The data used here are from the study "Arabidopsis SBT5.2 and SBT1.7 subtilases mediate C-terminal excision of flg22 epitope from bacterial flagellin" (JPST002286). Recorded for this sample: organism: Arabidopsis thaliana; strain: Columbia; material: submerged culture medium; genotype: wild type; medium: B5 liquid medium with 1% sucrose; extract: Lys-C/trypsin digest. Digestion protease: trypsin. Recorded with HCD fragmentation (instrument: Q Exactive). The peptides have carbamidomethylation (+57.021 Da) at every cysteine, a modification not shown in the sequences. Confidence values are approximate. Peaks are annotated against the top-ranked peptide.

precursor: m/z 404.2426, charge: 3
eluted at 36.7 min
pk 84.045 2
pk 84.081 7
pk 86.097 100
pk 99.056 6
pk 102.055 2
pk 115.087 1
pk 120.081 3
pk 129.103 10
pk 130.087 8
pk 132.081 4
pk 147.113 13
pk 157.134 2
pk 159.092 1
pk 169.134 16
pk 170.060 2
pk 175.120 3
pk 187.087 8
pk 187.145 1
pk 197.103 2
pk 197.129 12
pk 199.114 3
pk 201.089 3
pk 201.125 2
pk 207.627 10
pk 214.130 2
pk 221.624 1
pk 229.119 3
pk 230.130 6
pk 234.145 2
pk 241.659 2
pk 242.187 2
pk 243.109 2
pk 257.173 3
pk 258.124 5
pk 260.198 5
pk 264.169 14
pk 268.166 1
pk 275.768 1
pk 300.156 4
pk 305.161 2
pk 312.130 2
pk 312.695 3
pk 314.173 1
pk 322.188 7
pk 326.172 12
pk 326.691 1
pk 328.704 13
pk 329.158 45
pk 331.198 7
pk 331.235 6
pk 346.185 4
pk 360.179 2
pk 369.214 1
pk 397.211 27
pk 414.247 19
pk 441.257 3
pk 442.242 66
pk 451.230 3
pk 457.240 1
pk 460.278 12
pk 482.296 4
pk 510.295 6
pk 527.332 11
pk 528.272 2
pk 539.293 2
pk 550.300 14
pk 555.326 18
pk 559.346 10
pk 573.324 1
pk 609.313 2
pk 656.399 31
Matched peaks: 147.113 -> y1; 260.198 -> y2; 331.235 -> y3; 460.278 -> y4; 559.346 -> y5; 656.399 -> y6; 328.704 -> y6²⁺; 214.130 -> b2; 329.158 -> b3; 442.242 -> b4; 221.624 -> b4²⁺; 555.326 -> b5; 326.691 -> b6²⁺; 129.103 -> y1-H2O; 130.087 -> y1-NH3; 242.187 -> y2-H2O; 197.103 -> b2-NH3; 99.056 -> b2-NH3²⁺; 312.130 -> b3-NH3; 414.247 -> a4; 527.332 -> a5; 169.134 -> int(PV-CO); 197.129 -> int(PV); 201.089 -> int(EA); 201.125 -> int(DI-CO); 229.119 -> int(DI); 300.156 -> int(VEA); 314.173 -> int(EAL); 326.172 -> int(PVE); 397.211 -> int(PVEA); 510.295 -> int(PVEAL); 84.045 -> E-H2O immonium; 84.081 -> K-NH3 immonium; 86.097 -> L/I immonium; 102.055 -> E immonium
Putative peptide: GRDIIPVEALK (prob. 0.99)
PTMs: none; Formula: C54H95N15O16; Monoisotopic mass: 1209.7081 Da; Precursor mass error: -1.8 ppm; Explained intensity: 79%; Protein: Cyclase-like protein 1 (CYCLASE1, Q93V74); Position in protein: 213-223